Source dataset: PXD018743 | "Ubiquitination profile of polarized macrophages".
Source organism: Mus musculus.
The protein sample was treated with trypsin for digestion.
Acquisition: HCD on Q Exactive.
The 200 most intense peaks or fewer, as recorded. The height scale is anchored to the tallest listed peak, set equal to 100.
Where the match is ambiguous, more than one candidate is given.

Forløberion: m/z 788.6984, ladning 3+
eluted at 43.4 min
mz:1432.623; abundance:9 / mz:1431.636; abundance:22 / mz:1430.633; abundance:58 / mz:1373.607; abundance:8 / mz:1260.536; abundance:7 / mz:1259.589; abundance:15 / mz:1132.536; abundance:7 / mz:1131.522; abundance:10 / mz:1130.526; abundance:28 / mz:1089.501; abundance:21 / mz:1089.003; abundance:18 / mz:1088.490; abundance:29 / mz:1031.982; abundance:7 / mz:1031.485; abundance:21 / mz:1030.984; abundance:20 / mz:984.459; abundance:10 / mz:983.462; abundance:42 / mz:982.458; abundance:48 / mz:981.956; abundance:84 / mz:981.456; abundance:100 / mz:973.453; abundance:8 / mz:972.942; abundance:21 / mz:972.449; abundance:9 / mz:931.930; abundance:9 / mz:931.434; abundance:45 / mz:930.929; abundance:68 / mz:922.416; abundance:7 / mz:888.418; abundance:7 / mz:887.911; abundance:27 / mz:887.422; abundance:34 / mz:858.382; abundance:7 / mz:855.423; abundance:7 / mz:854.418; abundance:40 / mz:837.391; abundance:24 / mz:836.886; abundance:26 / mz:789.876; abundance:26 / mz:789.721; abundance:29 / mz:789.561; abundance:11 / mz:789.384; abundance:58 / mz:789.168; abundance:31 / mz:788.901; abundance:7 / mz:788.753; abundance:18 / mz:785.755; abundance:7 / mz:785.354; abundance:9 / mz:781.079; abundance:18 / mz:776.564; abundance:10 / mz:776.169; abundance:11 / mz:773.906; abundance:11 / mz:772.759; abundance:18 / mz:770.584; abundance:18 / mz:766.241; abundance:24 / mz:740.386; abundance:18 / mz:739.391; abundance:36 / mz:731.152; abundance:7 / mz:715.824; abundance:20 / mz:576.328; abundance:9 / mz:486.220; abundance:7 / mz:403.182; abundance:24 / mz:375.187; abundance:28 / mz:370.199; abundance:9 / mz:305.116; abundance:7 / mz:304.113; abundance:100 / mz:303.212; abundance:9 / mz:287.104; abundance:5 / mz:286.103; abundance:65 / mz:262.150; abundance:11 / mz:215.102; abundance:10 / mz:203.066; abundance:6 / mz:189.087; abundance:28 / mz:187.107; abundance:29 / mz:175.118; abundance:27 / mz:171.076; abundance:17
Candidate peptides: {"TSDVTSTK[GG]GNEFEDYC[Carbamidomethyl]LKR": "secure, 99%"}
PTMs: a diglycine remnant of ubiquitin on K8 and carbamidomethylation on C16
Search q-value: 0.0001
Residues whose order the peaks leave open: T1-S2, N10-E11, F12-E13, C16-L17
Annotated peaks:
175.118 → y_1
303.212 → y_2
576.328 → y_4
739.391 → y_5
370.199 → y_5²⁺
854.418 → y_6
1130.526 → y_8
1373.607 → y_10
1430.633 → y_11
715.824 → y_11²⁺
836.886 → y_12²⁺
887.422 → y_13²⁺
930.929 → y_14²⁺
981.456 → y_15²⁺
1030.984 → y_16²⁺
1088.490 → y_17²⁺
189.087 → b_2
304.113 → b_3
403.182 → b_4
922.416 → y_14-NH3²⁺
972.449 → y_15-H2O²⁺
972.942 → y_15-NH3²⁺
171.076 → b_2-H2O
286.103 → b_3-H2O
486.220 → b_5-H2O
375.187 → a_4
187.107 → internal DV-CO
203.066 → internal SD
215.102 → internal DV
287.104 → b_3-H2O+i
305.116 → b_3+i
837.391 → y_12²⁺+i
855.423 → y_6+i
931.434 → y_14²⁺+i
931.930 → y_14²⁺+2i
981.956 → y_15²⁺+i
982.458 → y_15²⁺+2i
1031.485 → y_16²⁺+i
1031.982 → y_16²⁺+2i
1131.522 → y_8+i
1431.636 → y_11+i